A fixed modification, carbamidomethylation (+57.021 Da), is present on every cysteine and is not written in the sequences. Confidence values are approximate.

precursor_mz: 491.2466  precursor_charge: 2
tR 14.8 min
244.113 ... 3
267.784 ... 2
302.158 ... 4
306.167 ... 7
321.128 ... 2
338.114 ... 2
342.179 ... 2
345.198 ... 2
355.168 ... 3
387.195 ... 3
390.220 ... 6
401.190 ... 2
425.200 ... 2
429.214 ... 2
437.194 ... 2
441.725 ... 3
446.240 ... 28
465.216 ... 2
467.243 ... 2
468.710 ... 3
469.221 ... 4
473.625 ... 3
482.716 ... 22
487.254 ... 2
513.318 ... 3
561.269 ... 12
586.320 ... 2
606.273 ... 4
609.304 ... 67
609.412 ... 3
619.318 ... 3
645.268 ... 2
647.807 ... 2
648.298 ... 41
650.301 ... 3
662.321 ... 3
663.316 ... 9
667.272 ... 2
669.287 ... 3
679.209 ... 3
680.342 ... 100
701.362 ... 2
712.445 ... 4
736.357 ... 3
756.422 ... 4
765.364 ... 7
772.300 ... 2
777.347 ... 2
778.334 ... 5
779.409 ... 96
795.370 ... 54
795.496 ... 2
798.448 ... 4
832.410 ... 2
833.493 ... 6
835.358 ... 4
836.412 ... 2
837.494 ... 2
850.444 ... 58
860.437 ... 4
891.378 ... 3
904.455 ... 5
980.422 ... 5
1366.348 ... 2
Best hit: MAVAYGVDR (99%)
Modifications: none; Molecular formula: C42H68N12O13S; Error: +3.8 ppm; Bonds covered: 5 of 8; Neutral mass: 980.479 Da
Peak assignments: b3 = 302.158 | y4-NH3 = 429.214 | y4 = 446.240 | y5 = 609.304 | y6-NH3 = 663.316 | y6 = 680.342 | y7 = 779.409 | y8 = 850.444

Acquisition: The origin of the sample is Phytophthora nicotianae. Conditions of this sample: material: zoospore flagella membrane fraction; time: zoospore stage; medium: V8 liquid medium, then 2% water agar for 7 days, zoospores released in water; extract: membrane-enriched (Mem-PER), SDS-PAGE gel band in-gel tryptic digest. Digestion enzyme: trypsin. Data were collected on timsTOF Pro.